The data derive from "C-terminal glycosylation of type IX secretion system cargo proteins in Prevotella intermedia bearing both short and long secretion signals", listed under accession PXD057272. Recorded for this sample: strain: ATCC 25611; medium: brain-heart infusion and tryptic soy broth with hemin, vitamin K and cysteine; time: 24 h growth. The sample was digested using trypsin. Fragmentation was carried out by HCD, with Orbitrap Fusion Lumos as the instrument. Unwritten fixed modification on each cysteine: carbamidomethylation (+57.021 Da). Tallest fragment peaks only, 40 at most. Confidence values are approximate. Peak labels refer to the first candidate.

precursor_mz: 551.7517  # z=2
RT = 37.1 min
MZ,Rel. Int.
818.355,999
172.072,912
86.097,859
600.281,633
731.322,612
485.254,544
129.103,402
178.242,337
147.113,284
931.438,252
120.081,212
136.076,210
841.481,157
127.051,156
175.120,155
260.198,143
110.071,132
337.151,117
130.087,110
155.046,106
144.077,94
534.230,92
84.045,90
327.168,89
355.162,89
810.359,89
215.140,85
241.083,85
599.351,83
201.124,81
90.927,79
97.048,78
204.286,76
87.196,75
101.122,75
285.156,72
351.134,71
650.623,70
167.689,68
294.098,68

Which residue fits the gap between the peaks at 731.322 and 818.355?
For a gap of 87.033, the match is serine (S), with residue mass 87.032.

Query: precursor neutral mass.
1101.489 Da [(m/z − 1.00728) × 2].

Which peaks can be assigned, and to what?
175.120 -> y1 +R, 485.254 -> y3 +FY, 600.281 -> y4 +D, 731.322 -> y5 +M, 818.355 -> y6 +S, 931.438 -> y7 +L, 172.072 -> b2 +GN, 285.156 -> b3 +L, 155.046 -> b2-NH3, 355.162 -> b4-NH3, 144.077 -> a2, 201.124 -> int. LS, 86.097 -> imm(L/I), 120.081 -> imm(F), 136.076 -> imm(Y)

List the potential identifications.
GNLSMDFYR, 99%

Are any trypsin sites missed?
The peptide contains none.